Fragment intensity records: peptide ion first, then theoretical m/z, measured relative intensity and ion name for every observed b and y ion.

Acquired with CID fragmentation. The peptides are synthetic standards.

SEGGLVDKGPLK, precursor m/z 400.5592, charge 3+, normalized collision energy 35
217.082	110	b2
378.734	30	y7^2
463.787	10	y9^2
492.298	999	y10^2
556.819	50	y11^2

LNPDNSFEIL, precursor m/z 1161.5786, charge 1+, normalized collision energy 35
554.257	20	b5
641.289	40	b6
722.372	10	y6
788.357	80	b7
917.400	450	b8
934.452	999	y8
1030.484	869	b9
1048.495	10	y9

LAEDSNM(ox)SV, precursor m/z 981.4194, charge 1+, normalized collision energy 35
314.171	21	b3
352.154	97	y3
429.198	97	b4
466.197	279	y4
516.230	172	b5
553.229	290	y5
630.273	354	b6
668.256	290	y6
777.308	999	b7
797.298	698	y7
864.340	935	b8
868.335	54	y8

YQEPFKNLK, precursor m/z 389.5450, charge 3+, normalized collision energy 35
147.113	567	y1
260.197	54	y2
292.129	378	b2
325.205	54	y5^2
374.240	999	y3
421.172	189	b3
438.253	513	y7^2
454.219	81	b7^2
502.335	945	y4
510.761	54	b8^2
518.225	81	b4
649.403	54	y5
665.293	27	b5
746.456	81	y6

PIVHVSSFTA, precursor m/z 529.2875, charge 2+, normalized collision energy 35
191.103	120	y2
211.144	30	b2
310.213	30	b3
317.190	20	b6^2
338.171	30	y3
360.706	20	b7^2
424.219	20	y8^2
425.203	110	y4
434.240	130	b8^2
447.271	70	b4
480.761	30	y9^2
484.764	999	b9^2
512.235	190	y5
546.340	170	b5
611.304	40	y6
633.372	110	b6
720.404	80	b7
748.362	30	y7
847.431	80	y8
867.472	390	b8
968.520	30	b9

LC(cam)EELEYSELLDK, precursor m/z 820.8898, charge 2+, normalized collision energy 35
262.140	90	y2
274.122	180	b2
375.224	120	y3
403.165	110	b3
488.308	170	y4
498.748	10	y8^2
532.207	240	b4
617.350	240	y5
645.291	190	b5
704.383	609	y6
764.348	300	y12^2
774.334	290	b6
867.446	939	y7
937.397	220	b7
996.488	999	y8
1024.429	70	b8
1109.573	559	y9
1153.472	100	b9
1238.615	370	y10
1266.556	150	b10
1367.658	759	y11
1379.640	130	b11
1494.667	60	b12
1527.688	10	y12

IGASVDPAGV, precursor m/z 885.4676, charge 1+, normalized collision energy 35
329.182	20	b4
343.198	519	y4
428.250	40	b5
458.225	519	y5
543.277	999	b6
557.293	60	y6
640.330	30	b7
644.325	110	y7
711.367	629	b8
715.362	160	y8
768.389	420	b9
772.384	60	y9

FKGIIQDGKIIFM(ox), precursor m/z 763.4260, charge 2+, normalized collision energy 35
276.171	149	b2
313.122	486	y2
333.192	27	b3
344.213	13	b6^2
426.206	122	y3
430.237	54	b8^2
446.276	216	b4
494.285	13	b9^2
539.290	108	y4
540.792	54	y9^2
550.827	40	b10^2
559.360	459	b5
597.334	27	y10^2
607.369	243	b11^2
625.844	40	y11^2
667.385	175	y5
680.903	999	b12^2
687.419	283	b6
689.892	203	y12^2
724.406	526	y6
802.446	526	b7
839.433	351	y7
859.467	54	b8
967.492	419	y8
987.562	243	b9
1080.576	783	y9
1100.646	338	b10
1193.660	67	y10
1213.730	945	b11
1250.681	580	y11
1360.799	189	b12